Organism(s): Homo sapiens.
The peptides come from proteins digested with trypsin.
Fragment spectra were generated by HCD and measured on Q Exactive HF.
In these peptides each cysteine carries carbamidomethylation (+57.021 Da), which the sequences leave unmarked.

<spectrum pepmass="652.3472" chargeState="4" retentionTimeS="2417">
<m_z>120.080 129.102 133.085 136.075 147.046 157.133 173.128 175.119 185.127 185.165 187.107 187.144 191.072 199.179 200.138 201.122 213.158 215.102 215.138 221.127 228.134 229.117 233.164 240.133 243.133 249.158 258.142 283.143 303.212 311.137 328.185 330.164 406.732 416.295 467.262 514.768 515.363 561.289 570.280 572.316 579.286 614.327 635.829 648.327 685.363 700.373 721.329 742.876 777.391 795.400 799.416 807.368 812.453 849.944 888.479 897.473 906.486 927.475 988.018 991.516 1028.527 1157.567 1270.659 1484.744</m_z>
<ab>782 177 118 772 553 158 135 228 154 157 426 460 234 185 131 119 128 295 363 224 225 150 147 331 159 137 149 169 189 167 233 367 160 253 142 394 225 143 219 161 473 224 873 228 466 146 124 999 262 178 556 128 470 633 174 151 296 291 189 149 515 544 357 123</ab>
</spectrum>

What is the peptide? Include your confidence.
GGLGSLFYLTLDVLETDCHVLRK
Chance of being right: 99%
Could also be: none in contention

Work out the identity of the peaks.
120.080: imm F | 129.102: y1-18 | 136.075: imm Y | 173.128: int SL-28 | 185.165: int VL-28 | 187.107: int DV-28 | 187.144: int LT-28 | 200.138: a3 | 201.122: int SL | 213.158: int VL | 215.102: int DV | 215.138: int LT | 228.134: b3 | 229.117: int LD | 240.133: int LGS-18 | 243.133: int LE | 258.142: int LGS | 283.143: int FY-28 | 303.212: y2 | 311.137: int FY | 328.185: int LDV | 330.164: int TLD | 406.732: y6^2+ | 416.295: y3 | 467.262: b6-18 | 514.768: y8^2+ | 515.363: y4 | 570.280: y9-18^2+ | 579.286: y9^2+ | 614.327: b7-18 | 635.829: y10^2+ | 685.363: y11^2+ | 742.876: y12^2+ | 777.391: b8-18 | 795.400: b8 | 799.416: y13^2+ | 812.453: y6 | 849.944: y14^2+ | 897.473: y15-18^2+ | 906.486: y15^2+ | 927.475: y7 | 988.018: y16^2+ | 991.516: b10-18 | 1028.527: y8 | 1157.567: y9 | 1270.659: y10 | 1484.744: y12

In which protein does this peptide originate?
Fetuin-B (FETUB, Q9UGM5), residues 76 to 98.

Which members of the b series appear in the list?
b3 and b8.